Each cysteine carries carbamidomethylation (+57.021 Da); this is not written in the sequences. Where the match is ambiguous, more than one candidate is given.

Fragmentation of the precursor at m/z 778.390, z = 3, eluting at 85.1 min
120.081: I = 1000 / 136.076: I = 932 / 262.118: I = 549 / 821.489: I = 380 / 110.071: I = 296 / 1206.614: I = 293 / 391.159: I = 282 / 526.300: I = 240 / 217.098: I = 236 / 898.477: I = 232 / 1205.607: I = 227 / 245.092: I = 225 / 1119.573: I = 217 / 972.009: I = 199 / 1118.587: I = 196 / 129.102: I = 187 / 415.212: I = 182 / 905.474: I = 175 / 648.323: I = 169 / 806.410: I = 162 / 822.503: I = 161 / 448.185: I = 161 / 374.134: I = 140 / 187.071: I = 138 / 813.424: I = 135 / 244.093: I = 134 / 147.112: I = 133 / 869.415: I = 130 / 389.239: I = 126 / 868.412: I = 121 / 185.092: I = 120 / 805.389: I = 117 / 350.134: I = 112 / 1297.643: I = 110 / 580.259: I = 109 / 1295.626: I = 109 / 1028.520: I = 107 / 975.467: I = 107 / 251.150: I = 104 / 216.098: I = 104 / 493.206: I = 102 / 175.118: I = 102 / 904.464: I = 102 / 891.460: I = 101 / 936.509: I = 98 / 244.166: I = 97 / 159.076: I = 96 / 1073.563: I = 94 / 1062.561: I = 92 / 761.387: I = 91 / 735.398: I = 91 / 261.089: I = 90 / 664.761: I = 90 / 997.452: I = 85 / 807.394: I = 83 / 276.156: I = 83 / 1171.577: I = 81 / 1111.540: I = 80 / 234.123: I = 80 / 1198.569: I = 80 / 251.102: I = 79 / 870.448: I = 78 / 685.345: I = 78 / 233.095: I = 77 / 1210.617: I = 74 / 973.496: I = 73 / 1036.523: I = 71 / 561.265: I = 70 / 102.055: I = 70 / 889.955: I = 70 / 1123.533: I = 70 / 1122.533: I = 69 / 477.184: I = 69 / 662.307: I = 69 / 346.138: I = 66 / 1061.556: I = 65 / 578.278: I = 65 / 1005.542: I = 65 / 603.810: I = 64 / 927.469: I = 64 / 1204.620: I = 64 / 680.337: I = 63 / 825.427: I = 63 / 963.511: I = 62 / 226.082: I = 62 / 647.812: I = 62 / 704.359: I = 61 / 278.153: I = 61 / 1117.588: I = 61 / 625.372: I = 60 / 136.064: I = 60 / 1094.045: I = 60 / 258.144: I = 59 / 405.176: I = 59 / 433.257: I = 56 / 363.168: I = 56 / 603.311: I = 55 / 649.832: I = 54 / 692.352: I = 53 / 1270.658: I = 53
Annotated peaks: 147.112 is y1 | 276.156 is y2 | 389.239 is y3 | 526.300 is y4 | 625.372 is y5 | 821.489 is y7 | 936.509 is y8 | 1073.563 is y9 | 1210.617 is y10 | 1297.643 is y11 | 813.424 is y14++ | 898.477 is y16++ | 972.009 is y17++ | 262.118 is b2 | 391.159 is b3 | 1036.523 is b9 | 1123.533 is b10 | 1094.045 is b19++ | 129.102 is y1-H2O | 258.144 is y2-H2O | 889.955 is y16-NH3++ | 963.511 is y17-NH3++ | 245.092 is b2-NH3 | 374.134 is b3-NH3 | 234.123 is a2 | 363.168 is a3 | 433.257 is int. PVVH | 448.185 is int. NEFG | 477.184 is int. SHHD | 102.055 is imm. E | 110.071 is imm. H | 120.081 is imm. F
Putative peptide: FNEFGLNTLSHHDPVVHLEK - 0.99
PTMs: none
Monoisotopic mass: 2332.1600 Da
Share of listed intensity explained: 42%
Backbone bonds with an ion: 14 of 19
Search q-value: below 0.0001
Neutral mass: 2332.148 Da
Looks chimeric with: DAYSGGVVNLYHMK (2+), giving 187.071 is b2 | 278.153 is y2 | 350.134 is b3 | 415.212 is y3 | 578.278 is y4 | 904.464 is y7 | 1117.588 is y10 | 1204.620 is y11

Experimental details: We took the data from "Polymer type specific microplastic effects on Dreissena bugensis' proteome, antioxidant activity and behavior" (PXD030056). The sample originates from Dreissena rostriformis bugensis. Recorded for this sample: material: digestive gland. The proteins were cleaved with trypsin. Instrument | Q Exactive HF-X.